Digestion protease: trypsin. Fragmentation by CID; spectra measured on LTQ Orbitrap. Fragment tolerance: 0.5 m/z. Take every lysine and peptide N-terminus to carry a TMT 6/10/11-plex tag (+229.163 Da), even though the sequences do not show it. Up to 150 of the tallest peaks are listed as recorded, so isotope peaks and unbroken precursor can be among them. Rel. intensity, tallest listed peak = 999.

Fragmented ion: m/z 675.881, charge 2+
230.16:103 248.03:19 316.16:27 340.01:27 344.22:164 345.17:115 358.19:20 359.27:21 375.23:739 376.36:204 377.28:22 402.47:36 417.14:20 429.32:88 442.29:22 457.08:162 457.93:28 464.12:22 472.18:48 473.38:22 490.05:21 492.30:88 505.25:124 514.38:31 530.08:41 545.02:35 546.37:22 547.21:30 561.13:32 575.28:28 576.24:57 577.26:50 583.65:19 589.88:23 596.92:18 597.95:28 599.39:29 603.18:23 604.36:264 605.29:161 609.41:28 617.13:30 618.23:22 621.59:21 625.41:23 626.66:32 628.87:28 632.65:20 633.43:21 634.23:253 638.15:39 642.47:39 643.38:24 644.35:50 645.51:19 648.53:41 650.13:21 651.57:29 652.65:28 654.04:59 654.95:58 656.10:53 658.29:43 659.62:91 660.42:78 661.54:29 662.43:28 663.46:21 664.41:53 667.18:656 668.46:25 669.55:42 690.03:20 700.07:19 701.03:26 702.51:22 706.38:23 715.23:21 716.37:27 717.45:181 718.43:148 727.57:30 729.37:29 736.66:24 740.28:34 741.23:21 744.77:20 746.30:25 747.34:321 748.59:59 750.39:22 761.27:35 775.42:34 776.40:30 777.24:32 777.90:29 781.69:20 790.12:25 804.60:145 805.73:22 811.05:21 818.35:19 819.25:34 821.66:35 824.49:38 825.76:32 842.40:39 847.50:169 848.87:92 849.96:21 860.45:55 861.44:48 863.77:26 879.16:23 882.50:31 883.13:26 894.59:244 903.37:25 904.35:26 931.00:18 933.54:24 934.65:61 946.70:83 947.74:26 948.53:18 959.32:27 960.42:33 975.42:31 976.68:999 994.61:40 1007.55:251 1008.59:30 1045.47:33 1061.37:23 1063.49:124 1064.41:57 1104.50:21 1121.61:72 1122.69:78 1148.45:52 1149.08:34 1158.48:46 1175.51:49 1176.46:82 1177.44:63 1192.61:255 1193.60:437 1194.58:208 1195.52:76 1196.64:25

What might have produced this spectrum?
NLFLSGDSLR (secure)

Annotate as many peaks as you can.
344.22 b1; 375.23 y3; 376.36 y3 13C; 429.32 a2; 457.08 b2; 457.93 b2 13C; 547.21 y5; 604.36 b3; 634.23 y6; 667.18 parent-H2O(2+); 717.45 b4; 747.34 y7; 804.60 b5; 805.73 b5 13C; 894.59 y8; 976.68 b7; 1007.55 y9; 1008.59 y9 13C; 1063.49 b8; 1064.41 b8 13C; 1176.46 b9; 1177.44 b9 13C

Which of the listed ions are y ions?
y3, y5, y6, y7, y8 and y9.

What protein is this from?
Lysine-specific demethylase 5B (KDM5B, Q9UGL1), residues 183 to 192.